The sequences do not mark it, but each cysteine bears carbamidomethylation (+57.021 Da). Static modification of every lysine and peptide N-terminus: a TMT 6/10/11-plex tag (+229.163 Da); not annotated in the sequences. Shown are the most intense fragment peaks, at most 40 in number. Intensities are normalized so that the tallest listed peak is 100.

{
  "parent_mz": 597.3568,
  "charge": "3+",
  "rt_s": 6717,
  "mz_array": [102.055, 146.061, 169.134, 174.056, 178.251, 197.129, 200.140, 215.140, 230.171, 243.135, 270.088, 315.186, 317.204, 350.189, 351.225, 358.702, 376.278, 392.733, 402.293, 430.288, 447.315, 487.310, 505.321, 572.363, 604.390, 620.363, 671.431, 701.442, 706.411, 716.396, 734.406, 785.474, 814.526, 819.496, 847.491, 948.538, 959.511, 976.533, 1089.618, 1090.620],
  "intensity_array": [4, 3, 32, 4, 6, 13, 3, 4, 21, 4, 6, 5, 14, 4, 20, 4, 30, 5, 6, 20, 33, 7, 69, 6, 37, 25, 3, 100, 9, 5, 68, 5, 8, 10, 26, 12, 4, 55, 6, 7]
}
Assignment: SLW[+3.9949]NLELPVEK, 0.90
Formula: C77[13C]8H138N16[15N]2O23
Monoisotopic mass: 1789.0391 Da
Explained intensity: 87%
Bonds covered: 10 of 10
From protein: Isoleucine--tRNA ligase (ileS, B8FT35)
Taxon: Desulfitobacterium hafniense
Measured neutral mass: 1789.049 Da
Residues the ladder does not order: none
Interpreted peaks:
102.055 immonium E
169.134 int PV-CO
197.129 int PV
215.140 int LE-CO
230.171 whole tag
243.135 int LE
317.204 b1
351.225 y4(2+)
376.278 y1
402.293 a2
430.288 b2
487.310 y2-H2O
505.321 y2
604.390 y3
620.363 b3
701.442 y4
706.411 a4
716.396 b4-H2O
734.406 b4
814.526 y5
819.496 a5
847.491 b5
948.538 a6
959.511 b6-NH3
976.533 b6
1089.618 b7
1090.620 b7 13C

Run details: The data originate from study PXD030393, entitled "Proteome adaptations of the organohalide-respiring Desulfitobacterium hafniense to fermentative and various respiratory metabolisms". Source species: Desulfitobacterium hafniense DCB-2. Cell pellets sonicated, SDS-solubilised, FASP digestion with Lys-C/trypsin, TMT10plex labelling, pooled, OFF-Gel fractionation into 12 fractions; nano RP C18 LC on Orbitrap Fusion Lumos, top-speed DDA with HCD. Recorded for this sample: strain: DCB-2; material: cells; extract: OFF-Gel peptide fraction; fraction: 02. enzyme=trypsin. Tandem mass spectra were obtained on Orbitrap Fusion Lumos by means of HCD fragmentation.